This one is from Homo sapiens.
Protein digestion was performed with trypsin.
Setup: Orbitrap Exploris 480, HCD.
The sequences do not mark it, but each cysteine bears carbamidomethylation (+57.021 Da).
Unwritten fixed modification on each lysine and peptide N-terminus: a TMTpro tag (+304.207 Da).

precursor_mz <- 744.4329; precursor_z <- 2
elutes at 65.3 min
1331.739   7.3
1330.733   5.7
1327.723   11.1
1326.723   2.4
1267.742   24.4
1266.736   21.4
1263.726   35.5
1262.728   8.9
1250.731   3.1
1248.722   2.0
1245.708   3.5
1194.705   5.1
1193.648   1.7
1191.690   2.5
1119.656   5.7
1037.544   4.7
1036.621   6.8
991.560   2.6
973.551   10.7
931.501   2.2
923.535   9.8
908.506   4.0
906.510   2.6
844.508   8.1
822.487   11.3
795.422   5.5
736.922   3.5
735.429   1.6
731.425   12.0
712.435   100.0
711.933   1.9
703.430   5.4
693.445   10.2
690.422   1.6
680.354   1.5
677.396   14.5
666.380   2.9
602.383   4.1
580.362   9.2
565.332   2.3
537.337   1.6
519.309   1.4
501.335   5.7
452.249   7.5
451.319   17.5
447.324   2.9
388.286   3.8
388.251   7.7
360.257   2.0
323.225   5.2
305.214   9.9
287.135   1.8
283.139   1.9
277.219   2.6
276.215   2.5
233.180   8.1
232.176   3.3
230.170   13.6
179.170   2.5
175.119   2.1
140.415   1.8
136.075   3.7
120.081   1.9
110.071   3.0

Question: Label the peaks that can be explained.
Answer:
- 451.319: y1
- 580.362: y2
- 693.445: y3
- 822.487: y4
- 923.535: y5
- 1036.621: y6
- 452.249: b1
- 565.332: b2
- 666.380: b3
- 795.422: b4
- 908.506: b5
- 1037.544: b6
- 906.510: y5-NH3
- 501.335: b2-CH4SO
- 602.383: b3-CH4SO
- 731.425: b4-CH4SO
- 844.508: b5-CH4SO
- 973.551: b6-CH4SO
- 537.337: a2
- 712.435: prec-CH4SO^2+
- 735.429: prec-H2O^2+
- 305.214: cleaved tag

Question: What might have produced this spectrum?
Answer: M(+15.99)LTELEK
Confidence: very strong

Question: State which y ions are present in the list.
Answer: y1, y2, y3, y4, y5 and y6.

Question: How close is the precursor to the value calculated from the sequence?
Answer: Theoretical m/z = 744.4354, thus error = -3.3 ppm.